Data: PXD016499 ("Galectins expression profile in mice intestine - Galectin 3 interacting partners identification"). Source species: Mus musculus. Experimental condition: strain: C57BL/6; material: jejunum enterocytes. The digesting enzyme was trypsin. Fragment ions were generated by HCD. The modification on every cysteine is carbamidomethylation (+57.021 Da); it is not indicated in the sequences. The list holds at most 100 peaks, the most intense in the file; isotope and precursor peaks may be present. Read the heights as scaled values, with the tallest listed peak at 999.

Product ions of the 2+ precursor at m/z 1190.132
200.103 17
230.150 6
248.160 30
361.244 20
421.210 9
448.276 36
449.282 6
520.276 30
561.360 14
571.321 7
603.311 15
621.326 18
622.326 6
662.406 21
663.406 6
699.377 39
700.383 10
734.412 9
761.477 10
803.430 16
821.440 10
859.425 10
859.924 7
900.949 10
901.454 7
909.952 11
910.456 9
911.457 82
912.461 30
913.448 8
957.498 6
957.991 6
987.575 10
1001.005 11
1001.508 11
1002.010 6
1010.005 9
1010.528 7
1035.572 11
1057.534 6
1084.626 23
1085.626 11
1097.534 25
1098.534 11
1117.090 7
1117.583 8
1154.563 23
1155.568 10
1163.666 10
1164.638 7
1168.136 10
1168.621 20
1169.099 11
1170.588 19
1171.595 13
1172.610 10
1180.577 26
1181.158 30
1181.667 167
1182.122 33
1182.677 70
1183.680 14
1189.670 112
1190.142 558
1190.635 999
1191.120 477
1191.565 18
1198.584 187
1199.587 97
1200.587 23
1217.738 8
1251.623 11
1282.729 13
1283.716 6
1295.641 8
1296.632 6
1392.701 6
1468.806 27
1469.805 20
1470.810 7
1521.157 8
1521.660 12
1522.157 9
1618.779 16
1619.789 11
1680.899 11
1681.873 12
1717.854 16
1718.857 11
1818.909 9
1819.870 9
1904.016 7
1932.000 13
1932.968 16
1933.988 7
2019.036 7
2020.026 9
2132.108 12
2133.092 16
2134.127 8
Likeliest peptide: VREVSQPDWTPPPEVTLSLTK
Assignment confidence: confident, 99%
Lower-ranked matches: n/a
Monoisotopic mass: 2378.2482 Da
Species: Mus musculus
Residues the ladder does not order: V1-S5, P7-D8, P13-E14
Ions assigned: 248.160: y2+; 361.244: y3+; 448.276: y4+; 561.360: y5+; 662.406: y6+; 761.477: y7+; 987.575: y9+; 1084.626: y10+; 1181.667: y11+; 1282.729: y12+; 1468.806: y13+; 1680.899: y15+; 571.321: b5+; 699.377: b6+; 911.457: b8+; 1097.534: b9+; 1198.584: b10+; 1295.641: b11+; 1392.701: b12+; 1618.779: b14+; 1717.854: b15+; 859.425: b15++; 1818.909: b16+; 909.952: b16++; 1932.000: b17+; 2019.036: b18+; 1010.005: b18++; 2132.108: b19+; 1117.090: b20++; 230.150: y2-H2O+; 1163.666: y11-H2O+; 1164.638: y11-NH3+; 1180.577: b10-H2O+; 900.949: b16-H2O++; 957.498: b17-H2O++; 1001.005: b18-H2O++; 1057.534: b19-H2O++; 1170.588: a10+; 421.210: int(PPPE); 520.276: int(PPPEV); 621.326: int(PPPEVT); 449.282: y4+ iso1; 622.326: int(PPPEVT) iso1; 663.406: y6+ iso1; 700.383: b6+ iso1; 859.924: b15++ iso1; 901.454: b16-H2O++ iso1; 910.456: b16++ iso1; 912.461: b8+ iso1; 957.991: b17-H2O++ iso1; 1001.508: b18-H2O++ iso1; 1002.010: b18-H2O++ iso2; 1085.626: y10+ iso1; 1098.534: b9+ iso1; 1117.583: b20++ iso1; 1171.595: a10+ iso1; 1182.677: y11+ iso1; 1183.680: y11+ iso2; 1199.587: b10+ iso1; 1200.587: b10+ iso2; 1469.805: y13+ iso1; 1470.810: y13+ iso2; 1619.789: b14+ iso1; 1718.857: b15+ iso1; 2020.026: b18+ iso1